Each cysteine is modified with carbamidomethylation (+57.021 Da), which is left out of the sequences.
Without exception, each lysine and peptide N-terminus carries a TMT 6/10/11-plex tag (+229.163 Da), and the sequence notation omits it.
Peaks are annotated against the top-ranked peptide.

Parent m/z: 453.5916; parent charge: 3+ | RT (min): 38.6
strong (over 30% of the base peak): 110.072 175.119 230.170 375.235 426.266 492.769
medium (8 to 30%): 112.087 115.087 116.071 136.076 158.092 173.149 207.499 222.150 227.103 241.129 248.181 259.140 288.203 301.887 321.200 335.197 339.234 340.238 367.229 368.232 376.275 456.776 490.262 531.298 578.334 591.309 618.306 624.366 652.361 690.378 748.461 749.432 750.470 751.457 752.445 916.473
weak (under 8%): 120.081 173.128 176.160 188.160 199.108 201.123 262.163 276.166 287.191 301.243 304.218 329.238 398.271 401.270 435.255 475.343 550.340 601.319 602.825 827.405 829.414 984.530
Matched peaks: y1 at 175.119, y2 at 276.166, y3 at 375.235, y4 at 490.262, y5 at 591.309, y6 at 690.378, y8 at 916.473, b1 at 287.191, b2++ at 222.150, b4++ at 335.197, b6++ at 435.255, b7 at 984.530, b7++ at 492.769, y1-NH3 at 158.092, y2-NH3 at 259.140, b2-NH3 at 426.266, b3-NH3++ at 262.163, b4-NH3 at 652.361, internal VT-CO at 173.128, internal PE-CO at 199.108, internal VT at 201.123, internal PE at 227.103, Imm-R-NH3 at 112.087, tag ion at 230.170
Proposed sequence: GRPEVTDVTR 0.99
Modifications: only the fixed ones | Formula: C54[13C]4H100N17[15N]O19 | Theoretical neutral mass: 1357.7517 Da | Mass error: +1.0 ppm | Explained intensity: 56% | Cleavages seen: 8 of 9 | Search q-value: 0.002 | Protein's organism: Mus musculus | Neutral mass: 1357.753 Da | Residues the ladder does not order: P3-E4

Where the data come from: Sample species: Mus musculus. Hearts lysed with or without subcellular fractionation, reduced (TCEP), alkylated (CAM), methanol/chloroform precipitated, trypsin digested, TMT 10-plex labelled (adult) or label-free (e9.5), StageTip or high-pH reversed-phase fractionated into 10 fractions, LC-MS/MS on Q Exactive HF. Experimental condition: material: heart; mixed conditions: sexes and strains or genotypes in one TMT set; fraction: 3. The sample was digested using trypsin. Tandem mass spectra were obtained on Q Exactive HF by means of HCD fragmentation.